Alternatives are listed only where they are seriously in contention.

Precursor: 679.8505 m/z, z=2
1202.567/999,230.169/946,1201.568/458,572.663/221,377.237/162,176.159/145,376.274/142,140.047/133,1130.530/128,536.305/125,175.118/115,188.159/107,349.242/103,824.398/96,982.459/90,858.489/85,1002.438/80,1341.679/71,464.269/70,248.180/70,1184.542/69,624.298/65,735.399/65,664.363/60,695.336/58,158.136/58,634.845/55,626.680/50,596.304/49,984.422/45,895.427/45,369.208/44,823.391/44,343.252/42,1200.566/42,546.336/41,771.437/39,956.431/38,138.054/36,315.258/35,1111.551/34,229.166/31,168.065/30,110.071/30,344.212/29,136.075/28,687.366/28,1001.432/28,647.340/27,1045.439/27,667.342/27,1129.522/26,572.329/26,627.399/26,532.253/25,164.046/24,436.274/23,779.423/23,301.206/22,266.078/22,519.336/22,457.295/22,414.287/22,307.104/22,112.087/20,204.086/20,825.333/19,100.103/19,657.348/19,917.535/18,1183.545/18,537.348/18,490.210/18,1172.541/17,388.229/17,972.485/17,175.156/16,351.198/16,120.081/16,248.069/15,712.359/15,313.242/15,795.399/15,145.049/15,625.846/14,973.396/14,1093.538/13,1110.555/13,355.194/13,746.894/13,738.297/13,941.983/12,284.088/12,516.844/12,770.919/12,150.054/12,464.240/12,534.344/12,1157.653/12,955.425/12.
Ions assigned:
120.081 imm F
230.169 tag ion
349.242 a1
376.274 y1
377.237 b1
436.274 a2
464.269 b2
536.305 y2
596.304 a3
624.298 b3
647.340 y3-NH3
664.363 y3
667.342 a4
695.336 b4
735.399 y4
795.399 a5
823.391 b5
895.427 y5
982.459 y6
Proposed peptides:
#1 [+229.1629]-FSC[+57.0215]AQC[+57.0215]K[+229.1629]	0.99
Calculated monoisotopic mass: 1357.6888 Da
Error: -1.7 ppm
Share of listed intensity explained: 33%
Cleavages seen: 6 of 6
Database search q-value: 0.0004
Protein match: ShKT domain-containing protein (NEMVEDRAFT_v1g196456, A7RFK7)
Residues: 117-123
Organism: Nematostella vectensis
Order not fixed by the main ion series: none

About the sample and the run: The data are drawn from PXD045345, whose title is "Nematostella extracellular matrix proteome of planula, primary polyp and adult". Sample origin: Nematostella vectensis. Sample details: material: decellularized mesoglea (extracellular matrix). Cleaved with trypsin. The mass spectrometer used for acquisition was Q Exactive.